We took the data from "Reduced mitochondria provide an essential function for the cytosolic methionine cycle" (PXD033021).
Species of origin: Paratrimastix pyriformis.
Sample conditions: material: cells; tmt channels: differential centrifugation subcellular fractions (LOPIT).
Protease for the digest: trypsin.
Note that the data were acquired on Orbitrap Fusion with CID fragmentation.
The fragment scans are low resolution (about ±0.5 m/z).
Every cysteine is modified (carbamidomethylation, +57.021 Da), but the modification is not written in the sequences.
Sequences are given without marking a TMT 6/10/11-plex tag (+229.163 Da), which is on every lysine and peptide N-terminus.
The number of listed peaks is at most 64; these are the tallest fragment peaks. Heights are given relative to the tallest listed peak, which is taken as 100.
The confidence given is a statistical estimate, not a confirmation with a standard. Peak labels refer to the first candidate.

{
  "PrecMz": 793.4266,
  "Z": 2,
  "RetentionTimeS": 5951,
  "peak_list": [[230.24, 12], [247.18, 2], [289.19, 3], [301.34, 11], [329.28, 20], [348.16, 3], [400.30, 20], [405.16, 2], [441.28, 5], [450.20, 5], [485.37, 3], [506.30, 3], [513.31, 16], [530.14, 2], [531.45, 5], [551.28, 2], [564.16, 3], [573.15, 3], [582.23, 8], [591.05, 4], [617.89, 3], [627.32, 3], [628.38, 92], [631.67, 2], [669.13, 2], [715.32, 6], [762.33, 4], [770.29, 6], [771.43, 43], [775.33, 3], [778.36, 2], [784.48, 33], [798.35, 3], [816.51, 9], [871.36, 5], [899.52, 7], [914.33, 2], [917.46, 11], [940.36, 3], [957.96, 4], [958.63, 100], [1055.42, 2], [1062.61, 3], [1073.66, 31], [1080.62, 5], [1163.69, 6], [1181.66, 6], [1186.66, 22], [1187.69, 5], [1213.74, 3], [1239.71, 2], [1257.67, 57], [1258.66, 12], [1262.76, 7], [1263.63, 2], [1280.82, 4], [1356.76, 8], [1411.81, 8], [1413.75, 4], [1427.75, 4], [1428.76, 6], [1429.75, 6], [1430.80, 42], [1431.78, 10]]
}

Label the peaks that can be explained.
  405.16 y3 +VMR
  506.30 y4 +T
  958.63 y8
  1073.66 y9 +D
  1186.66 y10 +L
  1257.67 y11 +A
  329.28 b1 +V
  400.30 b2 +A
  513.31 b3 +L
  628.38 b4 +D
  715.32 b5 +S
  816.51 b6 +T
  917.46 b7 +T
  1080.62 b8 +Y
  1181.66 b9 +T
  1280.82 b10 +V
  1411.81 b11 +M
  289.19 y2-NH3
  1055.42 y9-H2O
  1239.71 y11-H2O
  899.52 b7-H2O
  1062.61 b8-H2O
  1163.69 b9-H2O
  1262.76 b10-H2O
  301.34 a1
  485.37 a3
  784.48 precursor-H2O^2+
  1187.69 y10 M+1
  1258.66 y11 M+1
  1263.63 b10-H2O M+1

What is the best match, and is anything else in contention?
VALDSTTYTVMR
Assignment confidence: 99%
Next best: none found

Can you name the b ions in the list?
b1, b2, b3, b4, b5, b6, b7, b8, b9, b10 and b11.

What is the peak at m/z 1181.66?
Identity of m/z 1181.66: b9 - the first 9 residues (VALDSTTYT), charge 1+.